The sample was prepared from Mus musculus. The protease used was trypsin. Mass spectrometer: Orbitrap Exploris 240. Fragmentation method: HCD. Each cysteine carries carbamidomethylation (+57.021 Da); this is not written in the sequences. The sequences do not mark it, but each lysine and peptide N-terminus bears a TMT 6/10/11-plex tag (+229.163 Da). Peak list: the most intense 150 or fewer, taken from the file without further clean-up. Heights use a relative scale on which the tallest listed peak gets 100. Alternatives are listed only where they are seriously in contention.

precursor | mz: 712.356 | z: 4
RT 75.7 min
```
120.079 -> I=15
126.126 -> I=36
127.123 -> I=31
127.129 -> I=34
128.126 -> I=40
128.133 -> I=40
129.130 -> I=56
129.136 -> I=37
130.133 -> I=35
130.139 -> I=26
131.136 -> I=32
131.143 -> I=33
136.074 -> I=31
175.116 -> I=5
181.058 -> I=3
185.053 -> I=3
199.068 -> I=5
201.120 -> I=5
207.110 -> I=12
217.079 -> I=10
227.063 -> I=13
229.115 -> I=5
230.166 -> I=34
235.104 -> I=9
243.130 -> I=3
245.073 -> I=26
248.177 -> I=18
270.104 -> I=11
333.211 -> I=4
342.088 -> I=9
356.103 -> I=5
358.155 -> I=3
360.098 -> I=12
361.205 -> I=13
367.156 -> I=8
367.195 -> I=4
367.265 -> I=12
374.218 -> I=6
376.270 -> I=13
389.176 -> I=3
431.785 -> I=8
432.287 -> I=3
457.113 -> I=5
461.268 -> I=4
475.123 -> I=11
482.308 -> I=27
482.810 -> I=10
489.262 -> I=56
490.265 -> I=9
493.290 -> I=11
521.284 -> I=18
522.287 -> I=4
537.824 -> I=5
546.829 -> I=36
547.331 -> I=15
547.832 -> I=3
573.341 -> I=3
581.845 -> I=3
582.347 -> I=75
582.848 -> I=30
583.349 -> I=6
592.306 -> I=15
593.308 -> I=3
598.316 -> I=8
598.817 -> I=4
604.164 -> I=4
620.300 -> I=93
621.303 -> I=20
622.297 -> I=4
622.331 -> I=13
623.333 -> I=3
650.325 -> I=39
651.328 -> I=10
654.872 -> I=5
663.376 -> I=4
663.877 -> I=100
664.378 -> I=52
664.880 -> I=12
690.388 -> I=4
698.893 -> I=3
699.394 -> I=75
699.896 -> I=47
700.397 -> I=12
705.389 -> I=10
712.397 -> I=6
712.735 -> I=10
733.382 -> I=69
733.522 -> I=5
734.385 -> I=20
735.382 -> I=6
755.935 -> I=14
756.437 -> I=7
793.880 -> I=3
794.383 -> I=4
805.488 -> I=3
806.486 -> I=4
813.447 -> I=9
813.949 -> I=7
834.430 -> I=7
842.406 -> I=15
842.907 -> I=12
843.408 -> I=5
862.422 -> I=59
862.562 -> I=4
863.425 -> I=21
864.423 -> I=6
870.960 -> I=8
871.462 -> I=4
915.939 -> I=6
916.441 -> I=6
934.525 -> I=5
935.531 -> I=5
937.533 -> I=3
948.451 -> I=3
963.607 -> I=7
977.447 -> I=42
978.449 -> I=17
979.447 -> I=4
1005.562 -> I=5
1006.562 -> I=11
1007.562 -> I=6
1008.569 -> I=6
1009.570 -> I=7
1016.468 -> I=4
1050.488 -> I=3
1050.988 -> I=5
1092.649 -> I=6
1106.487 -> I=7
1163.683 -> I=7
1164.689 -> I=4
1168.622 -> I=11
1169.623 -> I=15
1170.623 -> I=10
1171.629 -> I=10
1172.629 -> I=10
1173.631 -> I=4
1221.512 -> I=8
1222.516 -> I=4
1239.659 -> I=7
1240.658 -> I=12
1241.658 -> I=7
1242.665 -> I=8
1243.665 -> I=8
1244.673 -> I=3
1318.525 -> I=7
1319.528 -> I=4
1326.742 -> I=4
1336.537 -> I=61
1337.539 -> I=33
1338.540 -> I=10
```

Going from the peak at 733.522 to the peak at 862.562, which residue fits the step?
For a gap of 129.040, the match is glutamate (E), with residue mass 129.043.

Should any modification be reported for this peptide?
None to report.

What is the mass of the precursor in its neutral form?
From (m/z − 1.00728) × 4 we get 2845.395 Da.

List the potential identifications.
MQMLEDEDDLAYAETEKK (very high, 99%)

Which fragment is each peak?
- y7++, 663.877
- b3, 620.300
- y6++, 582.347
- y8++, 699.394
- b4, 733.382
- b9, 1336.537
- b5, 862.422
- reporter ion, 129.130
- b2, 489.262
- y7++ M+1, 664.378
- y8++ M+1, 699.896
- b6, 977.447
- reporter ion, 128.133
- reporter ion, 128.126
- reporter ion, 129.136
- y5++, 546.829
- reporter ion, 126.126
- reporter ion, 130.133
- whole tag, 230.166
- reporter ion, 127.129
- b9 M+1, 1337.539
- reporter ion, 131.143
- reporter ion, 131.136
- reporter ion, 127.123
- Y immonium, 136.074
- y6++ M+1, 582.848
- y4++, 482.308
- reporter ion, 130.139
- internal ED, 245.073
- b5 M+1, 863.425
- b3 M+1, 621.303
- b4 M+1, 734.385
- b6 M+1, 978.449
- a3, 592.306
- y5++ M+1, 547.331
- y9++, 755.935
- internal ED-H2O, 227.063
- b1, 361.205
- y1, 376.270
- internal DED, 360.098
- y2++, 367.265
- y8++ M+2, 700.397
- internal AY-CO, 207.110
- y7++ M+2, 664.880
- internal DEDD, 475.123
- internal ED-CO, 217.079
- y4++ M+1, 482.810
- b9 M+2, 1338.540
- a4, 705.389
- y10++, 813.447
- b2 M+1, 490.265
- internal DED-H2O, 342.088
- internal AY, 235.104
- y3++, 431.785
- b8, 1221.512
- y11++, 870.960
- y6, 1163.683
- b7, 1106.487
- y4, 963.607
- y10++ M+1, 813.949
- y9++ M+1, 756.437
- a5, 834.430
- b9-H2O, 1318.525
- y6++ M+2, 583.349
- b4 M+2, 735.382
- b5 M+2, 864.423
- y5, 1092.649
- internal DL-CO, 201.120
- y5-H2O++, 537.824
- y2, 733.522
- y7-H2O++, 654.872
- internal DL, 229.115
- y11++ M+1, 871.462
- b6 M+2, 979.447
- a2, 461.268
- y3, 862.562
- b9-H2O M+1, 1319.528
- a1, 333.211
- y6 M+1, 1164.689
- b8 M+1, 1222.516
- y8-H2O++, 690.388
- y7, 1326.742
- internal LED, 358.155
- internal LE, 243.130
- y3++ M+1, 432.287
- y6-H2O++, 573.341
- y5++ M+2, 547.832
- a3 M+1, 593.308

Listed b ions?
b1, b2, b3, b4, b5, b6, b7, b8 and b9.

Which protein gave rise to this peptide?
Cytoplasmic dynein 1 heavy chain 1 (Dync1h1, Q9JHU4), residues 4344 to 4361.

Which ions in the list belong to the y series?
y1, y2, y3, y4, y5, y6, y7, y8, y9, y10 and y11.